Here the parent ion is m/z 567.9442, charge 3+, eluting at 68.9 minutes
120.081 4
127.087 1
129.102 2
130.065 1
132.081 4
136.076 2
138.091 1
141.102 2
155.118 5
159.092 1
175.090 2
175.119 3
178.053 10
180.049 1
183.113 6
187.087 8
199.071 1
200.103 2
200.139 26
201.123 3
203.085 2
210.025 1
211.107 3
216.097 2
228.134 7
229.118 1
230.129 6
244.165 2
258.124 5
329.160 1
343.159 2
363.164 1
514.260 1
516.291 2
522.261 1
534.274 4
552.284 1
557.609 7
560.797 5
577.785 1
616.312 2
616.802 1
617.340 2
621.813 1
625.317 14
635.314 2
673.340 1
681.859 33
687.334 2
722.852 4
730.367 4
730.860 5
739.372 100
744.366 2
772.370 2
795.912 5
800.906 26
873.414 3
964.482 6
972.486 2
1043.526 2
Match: AWAMAQAVTHYNNPK
Match confidence: 0.90
Alternatives: none found
Elemental formula: C76H112N22O21S; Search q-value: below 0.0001; Taxon: Nematostella vectensis
Fragment annotation: 129.102: y1-H2O; 136.076: immonium Y; 159.092: immonium W; 230.129: a2; 244.165: y2; 258.124: b2; 329.160: b3; 522.261: y9 2+; 577.785: y10-NH3 2+; 621.813: y11 2+; 635.314: y5; 687.334: y12 2+; 722.852: y13 2+; 772.370: y6; 873.414: y7; 972.486: y8; 1043.526: y9

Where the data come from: Sample origin: Nematostella vectensis. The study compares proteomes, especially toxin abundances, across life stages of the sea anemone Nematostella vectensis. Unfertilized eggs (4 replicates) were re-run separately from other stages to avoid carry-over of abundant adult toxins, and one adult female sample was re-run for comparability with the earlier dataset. Digestion protease: trypsin. Instrument: Q Exactive (fragmentation by HCD).